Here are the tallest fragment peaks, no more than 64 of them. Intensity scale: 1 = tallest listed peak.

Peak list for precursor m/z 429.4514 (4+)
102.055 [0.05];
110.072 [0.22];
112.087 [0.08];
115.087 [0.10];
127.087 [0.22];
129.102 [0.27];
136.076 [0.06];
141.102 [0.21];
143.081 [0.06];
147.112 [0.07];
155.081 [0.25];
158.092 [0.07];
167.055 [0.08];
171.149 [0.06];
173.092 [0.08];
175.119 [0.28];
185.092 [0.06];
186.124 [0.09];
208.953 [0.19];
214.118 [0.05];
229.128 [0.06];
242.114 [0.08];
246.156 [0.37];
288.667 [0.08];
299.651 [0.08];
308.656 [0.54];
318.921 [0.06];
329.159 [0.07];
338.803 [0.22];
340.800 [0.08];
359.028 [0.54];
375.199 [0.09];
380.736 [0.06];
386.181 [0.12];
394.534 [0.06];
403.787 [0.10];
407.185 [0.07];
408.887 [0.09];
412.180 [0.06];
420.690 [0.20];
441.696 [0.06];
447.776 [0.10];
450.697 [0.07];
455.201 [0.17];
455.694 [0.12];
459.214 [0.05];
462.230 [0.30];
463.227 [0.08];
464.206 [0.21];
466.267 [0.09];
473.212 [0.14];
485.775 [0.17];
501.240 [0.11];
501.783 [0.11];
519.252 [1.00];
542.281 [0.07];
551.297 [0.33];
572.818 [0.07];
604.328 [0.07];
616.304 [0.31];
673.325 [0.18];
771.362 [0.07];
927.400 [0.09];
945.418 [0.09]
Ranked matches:
1) GPHHLDNSSPGPGSEAR, 0.99
Calculated monoisotopic mass: 1713.7819 Da; Precursor mass error: -3.2 ppm; From protein: Ataxin-2-like protein (Atxn2l, Q7TQH0); Protein positions: 381-397; Species: Mus musculus
Interpreted peaks:
102.055 [0.05] (imm E);
110.072 [0.22] (imm H);
112.087 [0.08] (imm R-NH3);
115.087 [0.10] (n/a);
127.087 [0.22] (a(2));
129.102 [0.27] (n/a);
136.076 [0.06] (n/a);
141.102 [0.21] (n/a);
143.081 [0.06] (n/a);
147.112 [0.07] (n/a);
155.081 [0.25] (b(2));
158.092 [0.07] (y(1)-NH3);
167.055 [0.08] (n/a);
171.149 [0.06] (n/a);
173.092 [0.08] (n/a);
175.119 [0.28] (y(1));
185.092 [0.06] (SP internal);
186.124 [0.09] (n/a);
208.953 [0.19] (n/a);
214.118 [0.05] (n/a);
229.128 [0.06] (y(2)-NH3);
242.114 [0.08] (SPG internal);
246.156 [0.37] (y(2));
288.667 [0.08] (n/a);
299.651 [0.08] (y(6)-H2O 2+);
308.656 [0.54] (y(6) 2+);
318.921 [0.06] (n/a);
329.159 [0.07] (b(6) 2+);
338.803 [0.22] (n/a);
340.800 [0.08] (n/a);
359.028 [0.54] (n/a);
375.199 [0.09] (y(3));
380.736 [0.06] (n/a);
386.181 [0.12] (b(7) 2+);
394.534 [0.06] (n/a);
403.787 [0.10] (n/a);
407.185 [0.07] (n/a);
408.887 [0.09] (n/a);
412.180 [0.06] (n/a);
420.690 [0.20] (b(8)-H2O 2+);
441.696 [0.06] (n/a);
447.776 [0.10] (n/a);
450.697 [0.07] (n/a);
455.201 [0.17] (n/a);
455.694 [0.12] (n/a);
459.214 [0.05] (n/a);
462.230 [0.30] (y(4));
463.227 [0.08] (n/a);
464.206 [0.21] (b(9)-H2O 2+);
466.267 [0.09] (n/a);
473.212 [0.14] (b(9) 2+);
485.775 [0.17] (n/a);
501.240 [0.11] (y(5)-H2O);
501.783 [0.11] (n/a);
519.252 [1.00] (y(5));
542.281 [0.07] (b(5));
551.297 [0.33] (n/a);
572.818 [0.07] (n/a);
604.328 [0.07] (n/a);
616.304 [0.31] (y(6));
673.325 [0.18] (y(7));
771.362 [0.07] (n/a);
927.400 [0.09] (b(9)-H2O);
945.418 [0.09] (b(9))

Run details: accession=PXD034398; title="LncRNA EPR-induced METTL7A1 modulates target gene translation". The biological material was derived from Mus musculus. Digestion: trypsin. The data come from Q Exactive.